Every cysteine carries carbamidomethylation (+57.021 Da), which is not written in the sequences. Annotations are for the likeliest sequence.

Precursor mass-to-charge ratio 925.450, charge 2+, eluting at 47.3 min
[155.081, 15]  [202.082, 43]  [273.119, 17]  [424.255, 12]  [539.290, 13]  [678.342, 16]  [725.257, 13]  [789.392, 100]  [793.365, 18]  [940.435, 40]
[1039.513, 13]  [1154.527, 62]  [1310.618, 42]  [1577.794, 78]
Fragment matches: PG internal = 155.081, b2 = 202.082, b3 = 273.119, PGLGV internal = 424.255, y6 = 678.342, y15²⁺ = 789.392, y7 = 793.365, y8 = 940.435, y9 = 1039.513, y10 = 1154.527, y12 = 1310.618, y15 = 1577.794
Peptide: NSAPGLGVDVFDTTDVSR
Posterior probability: 90%
Modified residues: none
Molecular formula: C78H124N22O30
Matched intensity: 95%
Bonds covered: 8 of 17
Protein: Nucleoside kinase, CMP and AMP kinase (RAM_02180, A0A9R0NQT4)
Protein positions: 170-187
Precursor neutral mass: 1848.885 Da
Stretches of unproven order: N1-S2, P4-L6, G7-V8, T13-R18

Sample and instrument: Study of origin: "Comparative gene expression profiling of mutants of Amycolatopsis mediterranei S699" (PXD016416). Sampled organism(s): Amycolatopsis mediterranei S699. Experimental condition: material: cells. Cleaved with trypsin. The mass spectrometer used for acquisition was Q Exactive.